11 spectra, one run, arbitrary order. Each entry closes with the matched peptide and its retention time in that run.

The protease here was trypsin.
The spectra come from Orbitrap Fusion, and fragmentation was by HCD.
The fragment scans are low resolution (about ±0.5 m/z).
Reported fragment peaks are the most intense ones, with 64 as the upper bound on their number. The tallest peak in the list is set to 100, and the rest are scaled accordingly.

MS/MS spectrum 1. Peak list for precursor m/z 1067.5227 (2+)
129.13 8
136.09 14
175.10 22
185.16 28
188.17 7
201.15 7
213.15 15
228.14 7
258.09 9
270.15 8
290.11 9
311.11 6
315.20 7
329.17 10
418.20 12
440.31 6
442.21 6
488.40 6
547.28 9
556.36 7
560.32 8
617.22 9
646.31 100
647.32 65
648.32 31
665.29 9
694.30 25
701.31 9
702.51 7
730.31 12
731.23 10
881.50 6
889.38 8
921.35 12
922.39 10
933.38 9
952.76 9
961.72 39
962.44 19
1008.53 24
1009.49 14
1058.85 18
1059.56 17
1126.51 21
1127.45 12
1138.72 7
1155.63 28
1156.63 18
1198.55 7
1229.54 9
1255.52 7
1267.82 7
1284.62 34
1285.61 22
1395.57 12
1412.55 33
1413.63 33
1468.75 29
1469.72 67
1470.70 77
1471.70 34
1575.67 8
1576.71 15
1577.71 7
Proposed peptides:
1. VIGSTTYQEFSNIFEKDR, 0.99
Fragment matches:
- 136.09: imm. Y
- 175.10: y1
- 185.16: a2
- 213.15: b2
- 270.15: b3
- 290.11: y2
- 329.17: a4
- 418.20: y3
- 440.31: b5-H2O
- 547.28: y4
- 694.30: y5
- 889.38: y14++
- 921.35: y7
- 933.38: y15++
- 961.72: y16++
- 962.44: b9-NH3
- 1008.53: y8
- 1009.49: y8 M+1
- 1126.51: b10
- 1127.45: b10 M+1
- 1155.63: y9
- 1156.63: y9 M+1
- 1284.62: y10
- 1285.61: y10 M+1
- 1395.57: y11-NH3
- 1412.55: y11
- 1413.63: y11 M+1
- 1575.67: y12
RT (min): 65.4

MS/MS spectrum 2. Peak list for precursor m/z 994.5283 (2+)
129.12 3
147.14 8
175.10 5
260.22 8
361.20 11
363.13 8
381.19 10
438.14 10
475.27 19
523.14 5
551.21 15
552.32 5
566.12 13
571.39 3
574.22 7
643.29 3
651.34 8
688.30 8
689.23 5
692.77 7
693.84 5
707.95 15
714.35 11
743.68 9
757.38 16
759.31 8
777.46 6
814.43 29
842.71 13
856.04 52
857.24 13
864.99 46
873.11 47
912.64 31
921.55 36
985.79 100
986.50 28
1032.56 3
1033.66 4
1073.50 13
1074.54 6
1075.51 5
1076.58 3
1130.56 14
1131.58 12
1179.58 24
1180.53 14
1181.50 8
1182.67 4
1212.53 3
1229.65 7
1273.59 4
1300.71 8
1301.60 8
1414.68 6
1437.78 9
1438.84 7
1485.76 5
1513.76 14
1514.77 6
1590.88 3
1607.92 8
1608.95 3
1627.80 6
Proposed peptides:
1. NEHGLHARPGTMLVNTIK, 0.99
Fragment matches:
- 129.12: y1-H2O
- 147.14: y1
- 260.22: y2
- 361.20: y3
- 363.13: b3-H2O
- 381.19: b3
- 438.14: b4
- 475.27: y4
- 523.14: a5
- 551.21: b5
- 552.32: b5 M+1
- 574.22: y5
- 688.30: b6
- 707.95: b13++
- 757.38: b14++
- 759.31: b7
- 814.43: b15++
- 856.04: b16-H2O++
- 864.99: b16++
- 873.11: y16++
- 912.64: b17-H2O++
- 921.55: b17++
- 985.79: precursor-H2O++
- 986.50: precursor-NH3++
- 1073.50: y10
- 1074.54: y10 M+1
- 1229.65: y11
- 1273.59: a12
- 1300.71: y12
- 1301.60: b12
- 1414.68: b13
- 1437.78: y13
- 1438.84: y13 M+1
- 1485.76: a14
- 1513.76: b14
- 1514.77: b14 M+1
- 1590.88: y15-NH3
- 1607.92: y15
- 1608.95: y15 M+1
- 1627.80: b15
RT (min): 23.9

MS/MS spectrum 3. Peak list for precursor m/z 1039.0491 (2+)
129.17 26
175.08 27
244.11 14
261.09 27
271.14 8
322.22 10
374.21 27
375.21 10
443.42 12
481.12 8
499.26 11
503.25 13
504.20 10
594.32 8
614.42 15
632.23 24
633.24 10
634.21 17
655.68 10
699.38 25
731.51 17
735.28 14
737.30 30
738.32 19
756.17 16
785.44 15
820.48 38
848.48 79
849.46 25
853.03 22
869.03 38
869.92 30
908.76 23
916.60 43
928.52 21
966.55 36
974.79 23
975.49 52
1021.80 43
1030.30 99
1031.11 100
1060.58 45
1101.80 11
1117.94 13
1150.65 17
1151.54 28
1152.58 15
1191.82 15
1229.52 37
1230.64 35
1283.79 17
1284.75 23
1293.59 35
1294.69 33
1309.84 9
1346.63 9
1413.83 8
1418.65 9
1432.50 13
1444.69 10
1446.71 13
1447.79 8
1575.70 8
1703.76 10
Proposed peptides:
1. GGRYTVTLPDGTKVEELNK, 0.99
Fragment matches:
- 129.17: y1-H2O
- 244.11: y2-NH3
- 261.09: y2
- 271.14: b3
- 374.21: y3
- 375.21: y3 M+1
- 503.25: y4
- 614.42: y5-H2O
- 632.23: y5
- 633.24: y5 M+1
- 634.21: b6
- 731.51: y6
- 735.28: b7
- 820.48: a8
- 848.48: b8
- 849.46: b8 M+1
- 928.52: b9-NH3
- 1030.30: precursor-H2O++
- 1060.58: b10
- 1229.52: y11
- 1230.64: y11 M+1
- 1346.63: b13
- 1703.76: b16
RT (min): 36.8

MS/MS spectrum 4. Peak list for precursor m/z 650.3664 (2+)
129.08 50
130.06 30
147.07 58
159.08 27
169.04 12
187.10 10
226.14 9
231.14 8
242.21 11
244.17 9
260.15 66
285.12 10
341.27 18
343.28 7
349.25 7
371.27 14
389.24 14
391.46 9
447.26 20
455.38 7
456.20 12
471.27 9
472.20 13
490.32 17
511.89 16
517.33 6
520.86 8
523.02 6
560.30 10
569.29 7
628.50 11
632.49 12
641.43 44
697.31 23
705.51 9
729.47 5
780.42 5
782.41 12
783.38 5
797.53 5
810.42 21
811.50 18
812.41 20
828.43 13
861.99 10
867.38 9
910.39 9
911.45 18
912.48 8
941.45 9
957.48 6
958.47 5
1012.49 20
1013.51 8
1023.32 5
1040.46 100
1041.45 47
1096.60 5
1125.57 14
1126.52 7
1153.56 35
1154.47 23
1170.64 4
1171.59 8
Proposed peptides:
1. SVREPQLTELK, 0.99
Fragment matches:
- 129.08: y1-H2O
- 147.07: y1
- 159.08: a2
- 169.04: b2-H2O
- 187.10: b2
- 242.21: y2-H2O
- 260.15: y2
- 285.12: b5++
- 343.28: b3
- 349.25: b6++
- 371.27: y3-H2O
- 389.24: y3
- 456.20: b8++
- 472.20: b4
- 490.32: y4
- 520.86: b9++
- 569.29: b5
- 641.43: precursor-H2O++
- 697.31: b6
- 782.41: a7
- 810.42: b7
- 828.43: y7
- 911.45: b8
- 912.48: b8 M+1
- 957.48: y8
- 1012.49: a9
- 1023.32: b9-NH3
- 1040.46: b9
- 1041.45: b9 M+1
- 1096.60: y9-NH3
- 1125.57: a10
- 1153.56: b10
- 1154.47: b10 M+1
RT (min): 24.5

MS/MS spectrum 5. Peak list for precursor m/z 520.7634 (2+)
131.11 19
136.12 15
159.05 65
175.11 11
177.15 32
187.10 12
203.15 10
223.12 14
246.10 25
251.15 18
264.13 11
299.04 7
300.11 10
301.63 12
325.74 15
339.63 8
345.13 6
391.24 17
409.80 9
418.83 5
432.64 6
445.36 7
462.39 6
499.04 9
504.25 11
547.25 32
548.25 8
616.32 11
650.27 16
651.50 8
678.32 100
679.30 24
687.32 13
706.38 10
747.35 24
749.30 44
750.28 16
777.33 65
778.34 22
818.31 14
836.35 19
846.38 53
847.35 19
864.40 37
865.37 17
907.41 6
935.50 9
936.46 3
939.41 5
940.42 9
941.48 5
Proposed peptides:
1. GRGYLMVSAS, 0.99
Fragment matches:
- 136.12: imm. Y
- 159.05: y2-H2O
- 177.15: y2
- 246.10: y3-H2O
- 264.13: y3
- 339.63: b6++
- 345.13: y4-H2O
- 432.64: b8++
- 547.25: b5
- 548.25: b5 M+1
- 650.27: a6
- 678.32: b6
- 679.30: b6 M+1
- 777.33: b7
- 778.34: b7 M+1
- 846.38: b8-H2O
- 864.40: b8
- 865.37: b8 M+1
- 907.41: a9
- 935.50: b9
- 936.46: b9 M+1
RT (min): 30.3

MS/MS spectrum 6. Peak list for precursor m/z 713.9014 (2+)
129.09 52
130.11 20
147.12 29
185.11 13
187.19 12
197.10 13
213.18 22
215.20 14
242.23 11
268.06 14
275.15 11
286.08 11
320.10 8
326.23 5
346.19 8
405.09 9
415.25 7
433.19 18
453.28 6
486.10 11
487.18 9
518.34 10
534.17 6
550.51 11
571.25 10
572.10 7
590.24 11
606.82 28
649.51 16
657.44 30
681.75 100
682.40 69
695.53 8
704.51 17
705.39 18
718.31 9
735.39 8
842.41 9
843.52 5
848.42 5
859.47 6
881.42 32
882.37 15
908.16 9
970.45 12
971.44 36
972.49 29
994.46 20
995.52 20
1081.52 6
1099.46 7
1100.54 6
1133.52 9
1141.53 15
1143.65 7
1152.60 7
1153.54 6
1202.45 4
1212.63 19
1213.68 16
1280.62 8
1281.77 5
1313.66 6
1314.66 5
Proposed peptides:
1. ITAFIYKEDAKK, 0.99
Fragment matches:
- 129.09: y1-H2O
- 147.12: y1
- 187.19: a2
- 197.10: b2-H2O
- 215.20: b2
- 268.06: b3-H2O
- 275.15: y2
- 286.08: b3
- 346.19: y3
- 405.09: a4
- 415.25: b4-H2O
- 433.19: b4
- 518.34: a5
- 571.25: y9++
- 590.24: y5
- 606.82: y10++
- 657.44: y11++
- 718.31: y6
- 881.42: y7
- 882.37: y7 M+1
- 994.46: y8
- 1081.52: b9
- 1141.53: y9
- 1152.60: b10
- 1153.54: b10 M+1
- 1212.63: y10
- 1213.68: y10 M+1
- 1280.62: b11
- 1281.77: b11 M+1
- 1313.66: y11
- 1314.66: y11 M+1
RT (min): 21.4

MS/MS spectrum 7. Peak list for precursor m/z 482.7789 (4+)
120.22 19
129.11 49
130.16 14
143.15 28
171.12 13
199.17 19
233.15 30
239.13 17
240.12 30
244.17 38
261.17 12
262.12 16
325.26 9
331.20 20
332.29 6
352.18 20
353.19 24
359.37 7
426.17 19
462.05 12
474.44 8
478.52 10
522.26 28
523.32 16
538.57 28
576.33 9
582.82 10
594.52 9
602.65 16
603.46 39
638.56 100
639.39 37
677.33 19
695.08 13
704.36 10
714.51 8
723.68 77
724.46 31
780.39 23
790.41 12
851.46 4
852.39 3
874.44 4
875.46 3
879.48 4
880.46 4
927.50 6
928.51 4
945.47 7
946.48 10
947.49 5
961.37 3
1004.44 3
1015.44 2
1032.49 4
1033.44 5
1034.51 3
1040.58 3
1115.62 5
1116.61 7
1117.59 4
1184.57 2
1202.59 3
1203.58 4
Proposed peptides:
1. QQIIGLAEVRDVFKSPK, 0.99
Fragment matches:
- 120.22: imm. F
- 129.11: y1-H2O
- 239.13: b2-H2O
- 240.12: b2-NH3
- 244.17: y2
- 331.20: y3
- 352.18: b3-H2O
- 353.19: b3-NH3 or y6++
- 359.37: y9+++
- 426.17: y11+++
- 478.52: precursor-H2O++++
- 522.26: b5-H2O
- 538.57: y9++
- 602.65: y10++
- 638.56: y11++
- 695.08: y12++
- 714.51: y13-H2O++
- 723.68: y13++
- 780.39: y14++
- 790.41: b14-H2O++
RT (min): 55.8

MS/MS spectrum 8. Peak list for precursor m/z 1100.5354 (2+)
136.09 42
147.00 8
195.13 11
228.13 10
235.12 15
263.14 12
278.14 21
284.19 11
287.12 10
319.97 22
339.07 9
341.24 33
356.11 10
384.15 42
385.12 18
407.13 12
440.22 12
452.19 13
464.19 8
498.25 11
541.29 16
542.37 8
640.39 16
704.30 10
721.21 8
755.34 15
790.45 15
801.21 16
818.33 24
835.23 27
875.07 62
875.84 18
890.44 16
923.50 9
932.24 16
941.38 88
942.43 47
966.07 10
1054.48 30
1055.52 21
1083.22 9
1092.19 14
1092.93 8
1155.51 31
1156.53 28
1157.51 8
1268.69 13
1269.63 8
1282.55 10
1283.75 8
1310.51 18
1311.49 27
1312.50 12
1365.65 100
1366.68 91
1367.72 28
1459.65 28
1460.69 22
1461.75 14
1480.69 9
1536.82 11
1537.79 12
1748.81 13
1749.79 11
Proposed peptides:
1. SSYNPDGNPLTIGEDVTVGHK, 0.90
Fragment matches:
- 136.09: imm. Y
- 147.00: y1 or a2
- 284.19: y2
- 319.97: b3-H2O
- 341.24: y3
- 440.22: y4
- 452.19: b4
- 541.29: y5
- 542.37: y5 M+1
- 640.39: y6
- 704.30: b7-NH3
- 721.21: b7
- 755.34: y7
- 835.23: b8
- 875.07: y17++
- 932.24: b9
- 941.38: y9
- 942.43: y9 M+1
- 1054.48: y10
- 1055.52: y10 M+1
- 1155.51: y11
- 1156.53: y11 M+1
- 1268.69: y12
- 1269.63: y12 M+1
- 1365.65: y13
- 1366.68: y13 M+1
- 1536.82: y15
- 1537.79: y15 M+1
- 1748.81: y17
- 1749.79: y17 M+1
RT (min): 50.7

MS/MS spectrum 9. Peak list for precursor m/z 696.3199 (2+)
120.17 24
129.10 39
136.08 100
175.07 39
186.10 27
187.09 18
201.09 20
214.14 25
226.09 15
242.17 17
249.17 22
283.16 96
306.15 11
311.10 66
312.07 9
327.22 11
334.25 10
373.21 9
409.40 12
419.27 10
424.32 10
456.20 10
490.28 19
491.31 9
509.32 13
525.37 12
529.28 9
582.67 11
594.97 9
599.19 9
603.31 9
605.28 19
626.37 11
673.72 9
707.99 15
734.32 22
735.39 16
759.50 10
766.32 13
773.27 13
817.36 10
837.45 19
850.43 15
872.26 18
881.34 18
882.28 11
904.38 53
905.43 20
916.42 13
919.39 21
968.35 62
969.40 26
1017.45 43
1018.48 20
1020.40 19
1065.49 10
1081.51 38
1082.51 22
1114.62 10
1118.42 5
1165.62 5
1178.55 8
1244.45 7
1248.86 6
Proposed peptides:
1. FYLSM(+15.99)EDALMR, 0.99
Fragment matches:
- 136.08: imm. Y
- 175.07: y1
- 283.16: a2
- 306.15: y2
- 311.10: b2
- 419.27: y3
- 424.32: b3
- 490.28: y4
- 605.28: y5
- 734.32: y6
- 881.34: y7
- 882.28: y7 M+1
- 968.35: y8
- 969.40: y8 M+1
- 1081.51: y9
- 1082.51: y9 M+1
- 1244.45: y10
RT (min): 60.2

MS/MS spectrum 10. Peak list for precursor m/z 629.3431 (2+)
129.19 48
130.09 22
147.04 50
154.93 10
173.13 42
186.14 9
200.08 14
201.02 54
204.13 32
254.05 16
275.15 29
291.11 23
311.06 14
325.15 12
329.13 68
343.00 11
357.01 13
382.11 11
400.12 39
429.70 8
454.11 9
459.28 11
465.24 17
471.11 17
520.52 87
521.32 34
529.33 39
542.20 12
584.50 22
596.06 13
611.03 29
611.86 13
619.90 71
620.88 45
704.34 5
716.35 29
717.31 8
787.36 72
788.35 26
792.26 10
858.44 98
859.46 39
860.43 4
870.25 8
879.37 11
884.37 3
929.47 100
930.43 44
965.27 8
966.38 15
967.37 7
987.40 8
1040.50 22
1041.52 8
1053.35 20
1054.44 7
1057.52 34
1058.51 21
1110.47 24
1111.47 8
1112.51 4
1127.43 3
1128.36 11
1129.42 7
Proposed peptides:
1. AEQAAAEQALKK, 0.99
Fragment matches:
- 147.04: y1
- 173.13: a2
- 201.02: b2
- 275.15: y2
- 311.06: b3-H2O
- 329.13: b3
- 382.11: b4-H2O
- 400.12: b4
- 429.70: y8++
- 454.11: b5-NH3
- 459.28: y4
- 465.24: y9++
- 471.11: b5
- 529.33: y10++
- 542.20: b6
- 716.35: y6
- 717.31: y6 M+1
- 787.36: y7
- 788.35: y7 M+1
- 858.44: y8
- 859.46: y8 M+1
- 870.25: b9
- 929.47: y9
- 930.43: y9 M+1
- 965.27: b10-H2O
- 966.38: b10-NH3
- 967.37: b10-NH3 M+1
- 1040.50: y10-NH3
- 1041.52: y10-NH3 M+1
- 1057.52: y10
- 1058.51: y10 M+1
- 1111.47: b11
- 1112.51: b11 M+1
RT (min): 8.3

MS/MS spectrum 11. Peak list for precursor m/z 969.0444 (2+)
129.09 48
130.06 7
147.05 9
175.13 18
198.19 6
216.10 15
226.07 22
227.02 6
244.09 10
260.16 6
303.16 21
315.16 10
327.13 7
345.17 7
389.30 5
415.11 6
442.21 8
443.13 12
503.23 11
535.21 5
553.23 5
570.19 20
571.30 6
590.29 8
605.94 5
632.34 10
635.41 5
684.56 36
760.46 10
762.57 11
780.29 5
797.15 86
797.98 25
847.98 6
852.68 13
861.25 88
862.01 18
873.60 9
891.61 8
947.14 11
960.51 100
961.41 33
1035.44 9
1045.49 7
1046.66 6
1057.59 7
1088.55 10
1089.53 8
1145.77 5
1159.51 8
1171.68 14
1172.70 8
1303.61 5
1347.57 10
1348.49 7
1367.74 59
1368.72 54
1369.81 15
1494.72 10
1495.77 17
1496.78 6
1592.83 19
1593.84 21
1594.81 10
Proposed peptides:
1. TDKPQPVNALLKEAEKR, 0.99
Fragment matches:
- 175.13: y1
- 303.16: y2
- 327.13: b3-H2O
- 345.17: b3
- 415.11: y3-NH3
- 442.21: b4
- 503.23: y4
- 553.23: b5-NH3
- 570.19: b5
- 571.30: b5 M+1
- 632.34: y5
- 684.56: y12++
- 760.46: y6
- 797.15: y14++
- 861.25: y15++
- 873.60: y7
- 1057.59: y9
- 1159.51: b11-H2O
- 1171.68: y10
- 1172.70: y10 M+1
- 1367.74: y12
- 1368.72: y12 M+1
- 1495.77: y13
- 1496.78: y13 M+1
- 1592.83: y14
- 1593.84: y14 M+1
RT (min): 28.6